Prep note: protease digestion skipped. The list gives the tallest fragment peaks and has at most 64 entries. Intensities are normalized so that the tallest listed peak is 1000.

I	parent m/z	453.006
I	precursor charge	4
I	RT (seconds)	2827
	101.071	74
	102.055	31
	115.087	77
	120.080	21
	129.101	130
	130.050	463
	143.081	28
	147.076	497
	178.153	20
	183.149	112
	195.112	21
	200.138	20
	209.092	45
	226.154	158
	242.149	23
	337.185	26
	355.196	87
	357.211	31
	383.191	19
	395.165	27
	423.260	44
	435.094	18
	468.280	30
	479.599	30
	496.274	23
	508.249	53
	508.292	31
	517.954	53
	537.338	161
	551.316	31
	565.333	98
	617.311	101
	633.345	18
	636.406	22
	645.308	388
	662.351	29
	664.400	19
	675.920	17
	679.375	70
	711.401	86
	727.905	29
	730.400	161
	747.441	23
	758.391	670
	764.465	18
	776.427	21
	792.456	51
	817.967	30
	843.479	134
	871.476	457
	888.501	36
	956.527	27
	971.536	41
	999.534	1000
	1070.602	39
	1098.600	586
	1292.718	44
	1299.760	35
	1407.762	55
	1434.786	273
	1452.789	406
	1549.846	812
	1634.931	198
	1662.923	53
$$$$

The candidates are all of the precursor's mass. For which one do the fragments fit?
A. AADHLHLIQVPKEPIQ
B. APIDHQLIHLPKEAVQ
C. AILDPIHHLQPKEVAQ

The answer is AADHLHLIQVPKEPIQ, option A.

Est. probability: 0.99
Assignments: immonium Q = 101.071; immonium E = 102.055; a2 = 115.087; y1-NH3 = 130.050; b2 = 143.081; y1 = 147.076; int(PK) = 226.154; y2-H2O = 242.149; int(PKE-H2O) = 337.185; int(PKE) = 355.196; y3 = 357.211; b4 = 395.165; int(KEPI) = 468.280; b5 = 508.249; int(PKEPI) = 565.333; a6 = 617.311; b6 = 645.308; y6 = 711.401; a7 = 730.400; b7 = 758.391; y7-H2O = 792.456; a8 = 843.479; b8 = 871.476; a9 = 971.536; b9 = 999.534; a10 = 1070.602; b10 = 1098.600; b13-H2O = 1434.786; b13 = 1452.789; b14 = 1549.846; a15 = 1634.931; b15 = 1662.923